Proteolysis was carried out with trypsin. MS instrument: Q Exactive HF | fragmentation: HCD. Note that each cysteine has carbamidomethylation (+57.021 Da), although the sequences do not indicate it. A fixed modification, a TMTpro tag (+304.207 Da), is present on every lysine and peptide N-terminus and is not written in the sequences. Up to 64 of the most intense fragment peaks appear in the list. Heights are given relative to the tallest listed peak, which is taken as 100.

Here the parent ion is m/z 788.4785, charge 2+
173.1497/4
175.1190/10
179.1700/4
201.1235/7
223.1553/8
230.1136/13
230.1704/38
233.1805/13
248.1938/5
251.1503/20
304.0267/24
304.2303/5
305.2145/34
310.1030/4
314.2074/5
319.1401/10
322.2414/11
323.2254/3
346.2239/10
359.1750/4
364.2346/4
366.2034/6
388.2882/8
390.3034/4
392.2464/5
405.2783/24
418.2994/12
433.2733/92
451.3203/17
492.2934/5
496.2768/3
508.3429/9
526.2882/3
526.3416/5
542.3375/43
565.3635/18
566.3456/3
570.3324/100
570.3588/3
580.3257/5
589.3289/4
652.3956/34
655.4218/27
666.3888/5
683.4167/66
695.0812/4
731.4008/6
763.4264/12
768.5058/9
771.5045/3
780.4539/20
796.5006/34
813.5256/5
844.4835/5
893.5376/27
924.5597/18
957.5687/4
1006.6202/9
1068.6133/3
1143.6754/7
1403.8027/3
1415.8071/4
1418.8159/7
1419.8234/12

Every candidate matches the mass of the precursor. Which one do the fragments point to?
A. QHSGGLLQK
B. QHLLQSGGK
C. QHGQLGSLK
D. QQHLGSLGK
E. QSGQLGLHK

B, namely QHLLQSGGK. Matched b and y ion counts: 5 for A, 14 for B, 5 for C, 5 for D and 3 for E.

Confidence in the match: confident, 99%
Peak assignments: b2 at 570.3324; b1 at 433.2733; b3 at 683.4167; a2 at 542.3375; intact tag at 305.2145; y4 at 652.3956; b4 at 796.5006; y6 at 893.5376; a3 at 655.4218; a1 at 405.2783; HL internal at 251.1503; y5 at 780.4539; b5 at 924.5597; y3 at 565.3635; y1 at 451.3203; y5-NH3 at 763.4264; y7 at 1006.6202; a4 at 768.5058; y2 at 508.3429; HL-CO internal at 223.1553; y8 at 1143.6754; HLLQ internal at 492.2934; b3-NH3 at 666.3888; HLL internal at 364.2346; b7 at 1068.6133